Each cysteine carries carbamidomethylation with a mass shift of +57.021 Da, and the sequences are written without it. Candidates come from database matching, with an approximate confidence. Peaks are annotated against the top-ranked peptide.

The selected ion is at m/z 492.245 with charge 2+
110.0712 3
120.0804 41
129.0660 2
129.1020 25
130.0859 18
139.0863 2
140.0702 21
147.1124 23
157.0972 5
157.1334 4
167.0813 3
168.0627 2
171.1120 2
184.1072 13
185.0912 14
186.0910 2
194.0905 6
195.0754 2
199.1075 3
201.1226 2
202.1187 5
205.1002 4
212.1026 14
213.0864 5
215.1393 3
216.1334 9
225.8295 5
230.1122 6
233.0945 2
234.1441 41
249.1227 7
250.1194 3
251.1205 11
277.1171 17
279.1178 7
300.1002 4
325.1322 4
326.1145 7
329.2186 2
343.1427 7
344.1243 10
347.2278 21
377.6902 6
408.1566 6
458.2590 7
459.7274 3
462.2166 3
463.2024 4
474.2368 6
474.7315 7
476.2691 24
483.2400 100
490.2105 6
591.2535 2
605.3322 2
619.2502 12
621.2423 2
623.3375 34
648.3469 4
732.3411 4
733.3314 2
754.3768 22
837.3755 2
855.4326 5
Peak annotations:
y1 +K	147.11
y2 +S	234.14
y3 +L	347.23
y4 +E	476.27
y5 +F	623.34
y6 +M	754.38
y6++	377.69
y7 +T	855.43
b2 +QT	230.11
b7	837.38
y1-H2O	129.10
y1-NH3	130.09
y2-H2O	216.13
y3-H2O	329.22
y4-H2O	458.26
y5-H2O	605.33
b2-H2O	212.10
b2-NH3	213.09
b3-H2O	343.14
b3-NH3	344.12
b4-H2O	490.21
b5-H2O	619.25
b6-H2O	732.34
a2	202.12
p-H2O++	483.24
internal LS	201.12
internal TM-CO	205.10
internal TM	233.09
internal FE-CO	249.12
internal FE	277.12
internal MFE	408.16
imm(F)	120.08
Leading candidate: QTMFELSK (0.99)
Modified residues: none; Elemental formula: C43H70N10O14S; Theoretical neutral mass: 982.4794 Da; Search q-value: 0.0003; Organism: Homo sapiens; Observed mass: 982.475 Da

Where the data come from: Derived from Homo sapiens. Sample details: strain: Expi293F; material: purified recombinant PBAF complex bound to acetylated nucleosome; treatment: DSS cross-linking with ADP-BeF3. Protein digestion was performed with trypsin. Instrument: Q Exactive; fragmentation: HCD.